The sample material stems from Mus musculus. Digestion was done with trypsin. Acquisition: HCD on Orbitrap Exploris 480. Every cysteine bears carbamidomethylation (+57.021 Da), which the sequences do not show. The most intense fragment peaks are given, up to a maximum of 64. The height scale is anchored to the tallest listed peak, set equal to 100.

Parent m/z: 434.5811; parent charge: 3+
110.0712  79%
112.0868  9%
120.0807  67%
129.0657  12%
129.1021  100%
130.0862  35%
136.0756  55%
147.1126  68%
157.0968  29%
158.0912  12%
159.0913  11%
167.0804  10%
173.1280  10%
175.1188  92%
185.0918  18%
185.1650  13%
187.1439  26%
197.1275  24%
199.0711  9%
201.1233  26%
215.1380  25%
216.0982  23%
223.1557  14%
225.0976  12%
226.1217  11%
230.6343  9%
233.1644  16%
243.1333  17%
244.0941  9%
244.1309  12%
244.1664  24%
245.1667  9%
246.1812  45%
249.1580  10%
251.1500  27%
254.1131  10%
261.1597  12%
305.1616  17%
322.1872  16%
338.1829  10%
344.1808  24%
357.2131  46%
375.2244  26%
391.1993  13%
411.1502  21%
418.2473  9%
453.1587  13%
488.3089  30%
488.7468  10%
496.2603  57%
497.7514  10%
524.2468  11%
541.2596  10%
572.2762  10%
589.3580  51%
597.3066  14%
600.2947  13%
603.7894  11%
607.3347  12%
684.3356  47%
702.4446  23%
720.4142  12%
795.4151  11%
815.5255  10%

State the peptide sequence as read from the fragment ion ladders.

Neutral mass 1300.721 Da (precursor m/z 434.5811, 3+).

y series, read from the C-terminus, starting from water plus a proton (19.018):
y1 147.1126: +128.0948 = K
y2 246.1812: +99.0686 = V
y3 375.2244: +129.0432 = E
y4 488.3089: +113.0845 = L/I
y5 589.3580: +101.0491 = T
y6 702.4446: +113.0866 = L/I
y7 815.5255: +113.0809 = L/I
From the final y ion to the full peptide (MH+): 486.20 = a gap (residues unknown)

b series from the N-terminal end, starting value H+ (1.007):
b2 244.0941: +243.0868 = possibly D + Q, or E + N, or G + W
b ion 600.2947: +356.2006 = a gap (residues unknown)

The complement of y 815.5255 lies 243.12 from b 244.0941: possibly D + K, or G + W, or R + S

So far the sequence reads [gap 243.0868][gap 243.12]LLTLEVK, with masses in place of the unread parts. L stands for leucine or isoleucine, which have the same mass.

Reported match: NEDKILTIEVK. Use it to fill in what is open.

243.0868: NE, 243.086 by calculation
243.12: DK, 243.122 by calculation
Whole peptide: calculated 1300.724 Da, measured 1300.721.

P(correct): 0.99
Peak assignments: 147.1126: y1, 246.1812: y2, 375.2244: y3, 488.3089: y4, 589.3580: y5, 702.4446: y6, 815.5255: y7, 244.0941: b2, 600.2947: b5, 129.1021: y1-H2O, 130.0862: y1-NH3, 357.2131: y3-H2O, 216.0982: a2, 344.1808: int(TIE)